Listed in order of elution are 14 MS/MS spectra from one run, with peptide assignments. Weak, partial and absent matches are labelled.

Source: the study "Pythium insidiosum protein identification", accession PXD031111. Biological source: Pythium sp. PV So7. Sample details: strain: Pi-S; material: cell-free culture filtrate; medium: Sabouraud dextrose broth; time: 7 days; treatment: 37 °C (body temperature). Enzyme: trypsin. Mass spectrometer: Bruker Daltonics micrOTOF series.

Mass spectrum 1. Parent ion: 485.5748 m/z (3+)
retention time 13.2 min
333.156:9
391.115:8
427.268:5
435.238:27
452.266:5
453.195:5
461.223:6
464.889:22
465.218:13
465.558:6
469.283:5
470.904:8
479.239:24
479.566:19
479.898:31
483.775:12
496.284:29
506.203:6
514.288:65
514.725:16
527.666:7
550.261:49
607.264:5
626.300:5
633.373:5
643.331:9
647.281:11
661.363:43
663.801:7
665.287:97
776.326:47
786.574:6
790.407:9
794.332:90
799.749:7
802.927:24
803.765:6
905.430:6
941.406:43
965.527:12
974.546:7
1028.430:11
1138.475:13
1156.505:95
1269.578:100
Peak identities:
333.156	y5(2+)
427.268	b4
435.238	y3
479.566	p-H2O(3+)
479.898	p-NH3(3+)
496.284	b5-H2O
506.203	y8-NH3(2+)
514.725	y8(2+)
550.261	y4
633.373	a6
647.281	y5-H2O
661.363	b6
665.287	y5
776.326	y6-H2O
790.407	b7
794.332	y6
905.430	b8
941.406	y7
1028.430	y8
1138.475	y10-H2O
1156.505	y10
1269.578	y11
Proposed sequence: [+57.0215]-KLGASFEDDC[+57.0215]KK
P(correct): 70%
Measured neutral mass: 1453.703 Da

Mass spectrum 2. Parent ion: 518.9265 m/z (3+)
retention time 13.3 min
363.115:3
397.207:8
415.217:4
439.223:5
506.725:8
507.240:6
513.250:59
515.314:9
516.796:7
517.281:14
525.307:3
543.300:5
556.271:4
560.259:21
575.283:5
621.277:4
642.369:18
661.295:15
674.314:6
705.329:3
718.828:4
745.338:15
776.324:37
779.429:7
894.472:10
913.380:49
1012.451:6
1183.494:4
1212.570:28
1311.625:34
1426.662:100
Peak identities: none made
Proposed sequence: unidentified
Measured neutral mass: 1553.758 Da

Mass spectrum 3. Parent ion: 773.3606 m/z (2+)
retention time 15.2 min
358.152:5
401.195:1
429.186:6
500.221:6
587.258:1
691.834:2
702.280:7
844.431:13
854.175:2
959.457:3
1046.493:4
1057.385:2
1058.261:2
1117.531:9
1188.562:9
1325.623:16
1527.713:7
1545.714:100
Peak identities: none made
Proposed sequence: not identified
Measured neutral mass: 1544.707 Da

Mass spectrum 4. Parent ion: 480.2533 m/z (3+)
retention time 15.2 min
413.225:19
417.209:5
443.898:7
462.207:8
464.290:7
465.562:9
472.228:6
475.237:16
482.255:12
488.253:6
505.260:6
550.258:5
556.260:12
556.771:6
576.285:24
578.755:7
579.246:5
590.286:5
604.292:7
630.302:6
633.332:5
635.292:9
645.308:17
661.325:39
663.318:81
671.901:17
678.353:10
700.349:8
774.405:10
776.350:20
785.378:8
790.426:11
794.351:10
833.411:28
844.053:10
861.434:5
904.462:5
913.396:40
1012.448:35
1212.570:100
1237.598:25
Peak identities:
413.225	y3
417.209	y7(2+)
488.253	y9(2+)
576.285	y4
633.332	a7
645.308	y5-H2O
661.325	b7
663.318	y5
774.405	b8
833.411	y7
861.434	b9
904.462	y8
1237.598	y11
Proposed sequence: AKFDAAGISYTHR as its M+2 isotope
P(correct): 99%
Modified residues: none; Formula: C64H97N19O19; Intensity explained: 40%; Measured neutral mass: 1437.738 Da (M+2 peak)

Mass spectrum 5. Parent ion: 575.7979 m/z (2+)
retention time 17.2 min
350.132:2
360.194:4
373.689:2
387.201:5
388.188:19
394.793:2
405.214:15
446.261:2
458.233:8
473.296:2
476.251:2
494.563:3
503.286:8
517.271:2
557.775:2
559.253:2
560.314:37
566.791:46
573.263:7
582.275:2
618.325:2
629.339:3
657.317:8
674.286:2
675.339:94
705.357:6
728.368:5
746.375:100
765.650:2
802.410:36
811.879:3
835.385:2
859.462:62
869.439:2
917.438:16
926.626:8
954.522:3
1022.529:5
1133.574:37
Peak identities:
373.689	y8(2+)
387.201	b3-H2O
388.188	b3-NH3
405.214	b3
458.233	b4-H2O
476.251	b4
503.286	y5
560.314	y6
566.791	p-H2O(2+)
573.263	b5-H2O
675.339	y7
728.368	y8-H2O
746.375	y8
859.462	y9
1022.529	y10
Proposed sequence: QYLAN[+0.9840]GGSLAR
P(correct): 99%
Modified residues: deamidation on N5; Formula: C49H79N15O17; Precursor mass error: +3.0 ppm; Intensity explained: 74%; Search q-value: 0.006; Measured neutral mass: 1149.581 Da

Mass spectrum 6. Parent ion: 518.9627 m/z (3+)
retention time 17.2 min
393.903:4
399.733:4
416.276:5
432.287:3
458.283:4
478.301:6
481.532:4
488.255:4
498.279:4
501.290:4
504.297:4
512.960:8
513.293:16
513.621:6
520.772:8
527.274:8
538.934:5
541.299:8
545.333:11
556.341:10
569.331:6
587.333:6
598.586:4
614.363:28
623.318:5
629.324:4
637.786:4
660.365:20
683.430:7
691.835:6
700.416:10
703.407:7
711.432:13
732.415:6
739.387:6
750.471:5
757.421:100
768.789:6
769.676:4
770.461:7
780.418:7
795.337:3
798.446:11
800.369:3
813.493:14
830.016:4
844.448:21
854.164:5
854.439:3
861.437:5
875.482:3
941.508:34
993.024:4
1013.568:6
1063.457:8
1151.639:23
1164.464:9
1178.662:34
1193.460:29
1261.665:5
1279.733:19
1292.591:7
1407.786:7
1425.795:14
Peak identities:
399.733	b7(2+)
501.290	b4
512.960	p-H2O(3+)
513.293	p-NH3(3+)
545.333	y4
614.363	b5
660.365	y5
711.432	b6
757.421	y6
798.446	b7
844.448	y7
941.508	y8
1151.639	y10
1279.733	y11
Proposed sequence: [+57.0215]-AFKPLPSPDELRK
P(correct): 65%
Measured neutral mass: 1553.866 Da

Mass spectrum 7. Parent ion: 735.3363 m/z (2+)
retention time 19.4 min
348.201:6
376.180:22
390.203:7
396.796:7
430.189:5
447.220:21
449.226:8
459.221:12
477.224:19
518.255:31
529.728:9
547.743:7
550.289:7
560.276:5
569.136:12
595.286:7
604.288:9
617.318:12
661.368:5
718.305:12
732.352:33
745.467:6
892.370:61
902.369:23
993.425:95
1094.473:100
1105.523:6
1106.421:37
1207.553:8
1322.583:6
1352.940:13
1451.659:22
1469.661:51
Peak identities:
390.203	b3
459.221	b4-H2O
993.425	y8
1105.523	b9
1322.583	y11
Proposed sequence: FEISLPWECCDK
P(correct): 50%
Measured neutral mass: 1468.658 Da

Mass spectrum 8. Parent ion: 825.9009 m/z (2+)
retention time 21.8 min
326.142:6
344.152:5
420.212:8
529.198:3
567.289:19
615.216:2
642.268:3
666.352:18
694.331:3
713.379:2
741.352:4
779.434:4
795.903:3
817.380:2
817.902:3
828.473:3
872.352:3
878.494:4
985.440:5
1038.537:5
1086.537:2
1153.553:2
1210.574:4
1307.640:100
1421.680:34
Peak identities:
326.142	b3-H2O
344.152	b3
420.212	y4
567.289	y5
666.352	y6
779.434	y7
817.380	p-NH3(2+)
872.352	b8
878.494	y8
985.440	b9
1038.537	y9
1153.553	y10
1210.574	y11
1307.640	y12
1421.680	y13
Proposed sequence: [+57.0215]-ATNPGDC[+57.0215]VLVFGSTR
P(correct): 70%
Measured neutral mass: 1649.787 Da

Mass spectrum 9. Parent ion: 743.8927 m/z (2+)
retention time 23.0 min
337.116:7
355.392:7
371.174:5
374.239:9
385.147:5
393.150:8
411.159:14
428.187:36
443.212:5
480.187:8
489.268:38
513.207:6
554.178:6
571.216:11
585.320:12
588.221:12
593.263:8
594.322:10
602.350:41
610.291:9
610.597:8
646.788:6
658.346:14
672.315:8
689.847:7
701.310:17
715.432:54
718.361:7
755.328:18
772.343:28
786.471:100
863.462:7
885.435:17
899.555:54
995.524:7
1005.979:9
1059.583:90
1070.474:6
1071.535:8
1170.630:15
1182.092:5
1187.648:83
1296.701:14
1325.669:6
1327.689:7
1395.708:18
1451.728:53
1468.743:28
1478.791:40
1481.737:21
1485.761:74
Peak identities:
374.239	y3
443.212	b8(2+)
489.268	y4
585.320	y5-NH3
602.350	y5
701.310	b6
715.432	y6
755.328	b7-NH3
772.343	b7
786.471	y7
885.435	b8
Proposed sequence: AEED[+14.0157]KNALLDQVK
P(correct): 15%
Alternative assignments: AE[+14.0157]EDKNALLDQVK 10%; AEE[+14.0157]DKNALLDQVK 10%; AEEDK[+14.0157]NALLDQVK 5%
Measured neutral mass: 1485.771 Da

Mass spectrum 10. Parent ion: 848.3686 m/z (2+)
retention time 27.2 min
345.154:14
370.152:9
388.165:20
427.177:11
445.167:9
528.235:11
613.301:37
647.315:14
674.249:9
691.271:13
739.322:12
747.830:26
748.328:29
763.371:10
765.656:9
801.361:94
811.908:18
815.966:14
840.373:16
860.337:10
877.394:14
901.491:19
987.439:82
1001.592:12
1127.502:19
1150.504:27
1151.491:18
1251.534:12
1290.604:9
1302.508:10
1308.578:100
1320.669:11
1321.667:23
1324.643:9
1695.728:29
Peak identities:
345.154	internal-WGT
370.152	b3-H2O
388.165	b3
427.177	b4-H2O
613.301	y5
739.322	y12-NH3(2+)
747.830	y12(2+)
748.328	y12(2+) 13C
801.361	y7
987.439	y8
1150.504	y9
1251.534	y10
1308.578	y11
1695.728	p
Proposed sequence: NSWGTYWGMN[+0.9840]GFFK
P(correct): 90%
Modified residues: deamidation on N10; Formula: C81H102N18O21S; Precursor mass error: +2.3 ppm; Intensity explained: 64%; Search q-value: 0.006; Measured neutral mass: 1694.723 Da

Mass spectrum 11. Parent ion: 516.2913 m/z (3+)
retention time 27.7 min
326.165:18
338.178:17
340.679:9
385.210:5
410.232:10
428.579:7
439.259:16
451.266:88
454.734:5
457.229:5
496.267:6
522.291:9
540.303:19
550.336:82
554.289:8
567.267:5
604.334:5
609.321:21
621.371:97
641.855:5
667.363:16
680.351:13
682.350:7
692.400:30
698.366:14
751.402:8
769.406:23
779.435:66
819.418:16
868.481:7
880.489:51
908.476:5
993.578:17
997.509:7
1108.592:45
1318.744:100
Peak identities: none made
Proposed sequence: unknown
Measured neutral mass: 1545.852 Da

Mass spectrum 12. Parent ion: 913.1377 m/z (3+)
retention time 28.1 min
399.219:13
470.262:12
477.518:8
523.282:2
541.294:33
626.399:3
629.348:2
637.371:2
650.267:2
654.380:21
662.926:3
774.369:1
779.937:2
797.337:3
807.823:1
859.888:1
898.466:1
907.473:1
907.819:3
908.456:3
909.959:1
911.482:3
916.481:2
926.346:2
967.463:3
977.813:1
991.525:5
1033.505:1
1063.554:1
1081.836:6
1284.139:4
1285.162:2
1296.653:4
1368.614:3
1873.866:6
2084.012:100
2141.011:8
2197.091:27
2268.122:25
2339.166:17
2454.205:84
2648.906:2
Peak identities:
399.219	b3
470.262	b4
523.282	b5-H2O
541.294	b5
650.267	y6
654.380	b6
797.337	y7
907.473	p-NH3(3+)
967.463	y9
1033.505	y20-H2O(2+)
1284.139	y25(2+)
1873.866	y18
2084.012	y20
2197.091	y21
2268.122	y22
2339.166	y23
2454.205	y24
Proposed sequence: [+57.0215]-LLDAAIPLGVVHGDLNDGLFSASDDR
P(correct): 40%
Measured neutral mass: 2736.391 Da

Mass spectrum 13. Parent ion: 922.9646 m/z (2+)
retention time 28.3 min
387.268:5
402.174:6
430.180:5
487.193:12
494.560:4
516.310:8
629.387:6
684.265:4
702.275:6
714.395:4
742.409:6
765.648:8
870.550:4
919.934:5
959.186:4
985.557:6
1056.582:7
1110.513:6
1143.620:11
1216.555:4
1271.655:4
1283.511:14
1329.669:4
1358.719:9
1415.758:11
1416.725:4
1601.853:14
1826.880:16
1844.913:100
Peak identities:
387.268	y3
402.174	a4
430.180	b4
487.193	b5
516.310	y4
629.387	y5
684.265	b7-H2O
702.275	b7
870.550	y7
985.557	y8
1056.582	y9
1143.620	y10
1358.719	y12
1415.758	y13
1601.853	y14
1844.913	p
Proposed sequence: N[+0.9840]GAWGSQSADQIIEVIR
P(correct): 95%
Modified residues: deamidation on N1; Formula: C79H125N23O28; Precursor mass error: +4.4 ppm; Intensity explained: 72%; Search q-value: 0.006; Measured neutral mass: 1843.915 Da

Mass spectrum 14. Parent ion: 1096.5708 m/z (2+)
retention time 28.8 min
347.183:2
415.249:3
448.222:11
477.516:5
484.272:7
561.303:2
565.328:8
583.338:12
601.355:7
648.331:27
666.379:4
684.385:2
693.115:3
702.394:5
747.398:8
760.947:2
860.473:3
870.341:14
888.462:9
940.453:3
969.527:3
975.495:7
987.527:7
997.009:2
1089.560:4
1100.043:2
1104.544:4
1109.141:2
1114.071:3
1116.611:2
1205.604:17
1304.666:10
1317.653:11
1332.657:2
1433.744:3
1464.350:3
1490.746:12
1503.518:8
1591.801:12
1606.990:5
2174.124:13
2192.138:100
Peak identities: none made
Proposed sequence: unassigned
Measured neutral mass: 2191.127 Da